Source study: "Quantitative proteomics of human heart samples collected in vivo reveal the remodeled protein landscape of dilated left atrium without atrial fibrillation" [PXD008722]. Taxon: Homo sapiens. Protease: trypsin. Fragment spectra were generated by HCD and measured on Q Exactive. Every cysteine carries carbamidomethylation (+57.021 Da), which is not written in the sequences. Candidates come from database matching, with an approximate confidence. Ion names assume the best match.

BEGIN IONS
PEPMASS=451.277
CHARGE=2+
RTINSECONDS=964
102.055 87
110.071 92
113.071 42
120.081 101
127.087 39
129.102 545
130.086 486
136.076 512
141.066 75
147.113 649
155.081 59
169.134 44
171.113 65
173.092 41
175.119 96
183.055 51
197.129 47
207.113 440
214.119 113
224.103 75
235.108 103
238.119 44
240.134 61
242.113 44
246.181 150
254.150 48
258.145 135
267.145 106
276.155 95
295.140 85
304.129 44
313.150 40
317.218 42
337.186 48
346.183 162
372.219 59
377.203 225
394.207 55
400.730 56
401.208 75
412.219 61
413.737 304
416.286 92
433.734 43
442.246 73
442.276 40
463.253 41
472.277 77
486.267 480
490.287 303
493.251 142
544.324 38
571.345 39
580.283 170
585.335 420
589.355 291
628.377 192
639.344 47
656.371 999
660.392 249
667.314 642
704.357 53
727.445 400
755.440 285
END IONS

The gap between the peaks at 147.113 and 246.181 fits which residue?
Here the gap is 99.068, a match for valine (V) with its residue mass of 99.068.

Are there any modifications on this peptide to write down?
No reportable modification.

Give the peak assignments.
129.10	y1-18
130.09	y1-17
147.11	y1
246.18	y2
317.22	y3
416.29	y4
442.28	precursor-18(2+)
486.27	b4
585.34	b5
628.38	a6
639.34	b6-17
656.37	b6
727.45	a7
755.44	b7

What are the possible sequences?
RTLDVAVK (confidence 0.95)

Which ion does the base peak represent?
Assignment for m/z 656.371: b6, i.e. the first 6 residues (RTLDVA), charge 1+.

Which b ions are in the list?
b4, b5, b6 and b7.

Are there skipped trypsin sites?
Number missed: 1, directly after R1.